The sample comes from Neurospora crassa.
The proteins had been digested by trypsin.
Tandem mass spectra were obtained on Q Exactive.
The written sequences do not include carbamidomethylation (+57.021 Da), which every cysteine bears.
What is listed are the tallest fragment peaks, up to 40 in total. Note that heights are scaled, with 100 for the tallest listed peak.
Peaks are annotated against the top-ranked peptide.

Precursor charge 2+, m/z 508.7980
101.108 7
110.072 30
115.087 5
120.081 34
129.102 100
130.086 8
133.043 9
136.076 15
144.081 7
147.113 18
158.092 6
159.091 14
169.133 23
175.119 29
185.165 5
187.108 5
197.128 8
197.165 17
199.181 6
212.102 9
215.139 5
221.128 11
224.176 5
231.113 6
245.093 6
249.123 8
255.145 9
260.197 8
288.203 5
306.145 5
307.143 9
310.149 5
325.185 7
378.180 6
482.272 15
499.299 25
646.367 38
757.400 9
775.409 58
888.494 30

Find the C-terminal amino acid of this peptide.
R (arginine).

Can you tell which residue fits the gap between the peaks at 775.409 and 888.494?
A difference of 113.085 is observed; it matches leucine or isoleucine (L/I), residue mass 113.084.

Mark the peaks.
y1+ +R: 175.12
y2+ +L: 288.20
y4+ +PN: 499.30
y5+ +F: 646.37
y6+ +E: 775.41
y7+ +I: 888.49
y1-NH3+: 158.09
y4-NH3+: 482.27
y6-H2O+: 757.40
b2-H2O+: 224.18
a1+: 101.11
internal-PN: 212.10
internal-PNL: 325.19
immonium F: 120.08

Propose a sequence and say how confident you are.
KIEFPNLR (secure, 99%)

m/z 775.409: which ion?
m/z 775.409 corresponds to y6+, i.e. the last 6 residues (EFPNLR), charge 1+.

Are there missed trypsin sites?
1 missed, following K1.

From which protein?
26S proteasome regulatory subunit 6B homolog (rpt-3, Q7RVB2), residues 330 to 337.